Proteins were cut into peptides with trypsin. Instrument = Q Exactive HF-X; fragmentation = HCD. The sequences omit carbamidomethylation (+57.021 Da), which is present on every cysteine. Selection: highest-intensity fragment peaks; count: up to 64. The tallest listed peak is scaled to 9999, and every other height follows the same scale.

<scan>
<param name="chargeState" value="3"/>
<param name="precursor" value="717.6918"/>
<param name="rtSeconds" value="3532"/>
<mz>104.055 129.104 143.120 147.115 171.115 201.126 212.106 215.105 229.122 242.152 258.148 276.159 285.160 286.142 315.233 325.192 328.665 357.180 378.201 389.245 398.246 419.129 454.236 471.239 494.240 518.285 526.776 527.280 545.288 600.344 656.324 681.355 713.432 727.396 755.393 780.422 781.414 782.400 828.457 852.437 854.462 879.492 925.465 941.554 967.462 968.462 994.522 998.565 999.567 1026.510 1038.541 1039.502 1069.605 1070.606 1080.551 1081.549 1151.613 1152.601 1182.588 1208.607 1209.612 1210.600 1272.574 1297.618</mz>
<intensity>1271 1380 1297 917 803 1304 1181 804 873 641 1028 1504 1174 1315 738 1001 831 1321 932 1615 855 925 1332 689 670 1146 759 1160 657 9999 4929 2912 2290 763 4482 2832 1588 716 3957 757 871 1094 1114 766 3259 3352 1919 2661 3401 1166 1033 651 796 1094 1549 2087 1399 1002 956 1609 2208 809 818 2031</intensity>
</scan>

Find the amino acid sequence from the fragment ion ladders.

The 3+ precursor ion, m/z 717.6918, has neutral mass 2150.054 Da.

y ions in order from the C-terminus, measured from water plus a proton (19.018):
y1 147.115: +128.097 = K
y2 276.159: +129.044 = E
y3 389.245: +113.086 = L/I
y4 518.285: +129.040 = E
y5 681.355: +163.070 = Y
y6 780.422: +99.067 = V
y7 879.492: +99.070 = V
y8 994.522: +115.030 = D
y10 1182.588: +188.066 = a gap that may be G + M, or S + T (this step gives no order)
y11 1297.618: +115.030 = D
The gap from the last y ion to the whole peptide (MH+) is 853.44, which corresponds to a stretch of undetermined residues

b ladder, starting at 1.007 for a proton, read from the N-terminus:
b(n) 471.239: +470.232 = a stretch of undetermined residues
b(n) 656.324: +185.085 = a gap that may be A + N, or G + Q (this step gives no order)
b(n) 755.393: +99.069 = V
b(n) 854.462: +99.069 = V
b(n) 1026.510: +172.048 = a gap that may be D + G (this step gives no order)
b(n) 1272.574: +246.064 = a gap that may be D + M (this step gives no order)

Given the precursor mass, the b ion at 1026.510 and the y ion at 1182.588 break bonds that are 57.03 apart: G
Given the precursor mass, the b ion at 1026.510 and the y ion at 994.522 break bonds that are 131.04 apart: M

What the steps support is {470.232}{185.085}VVDGMDVVYELEK; they leave the rest open. L is written for L/I.

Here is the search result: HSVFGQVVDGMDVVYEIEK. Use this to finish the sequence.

470.232 = HSVF (calculated 470.228)
185.085 = GQ (calculated 185.080)
Total: 2150.035 Da calculated, 2150.054 Da from the precursor.

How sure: probable, 90%
Fragment matches: y1 +K = 147.115 | y2 +E = 276.159 | y3 +I = 389.245 | y4 +E = 518.285 | y5 +Y = 681.355 | y6 +V = 780.422 | y7 +V = 879.492 | y8 +D = 994.522 | y10 +GM = 1182.588 | y11 +D = 1297.618 | b4 = 471.239 | b6 +GQ = 656.324 | b6++ = 328.665 | b7 +V = 755.393 | b7++ = 378.201 | b8 +V = 854.462 | b10 +DG = 1026.510 | b12 +MD = 1272.574 | y1-H2O = 129.104 | y2-H2O = 258.148 | a7 = 727.396 | int GQV = 285.160 | int DGMD = 419.129 | Imm-M = 104.055
Another precursor seems to contribute: GSDTLGHIADIAGLDIPNLEK, 3+, precursor 717.05. Ions: y5 = 600.344 | y6 = 713.432 | y7 = 828.457 | b9 = 852.437 | b10 = 967.462 | y9 = 998.565 | y10 = 1069.605 | b11 = 1080.551 | b13 = 1208.607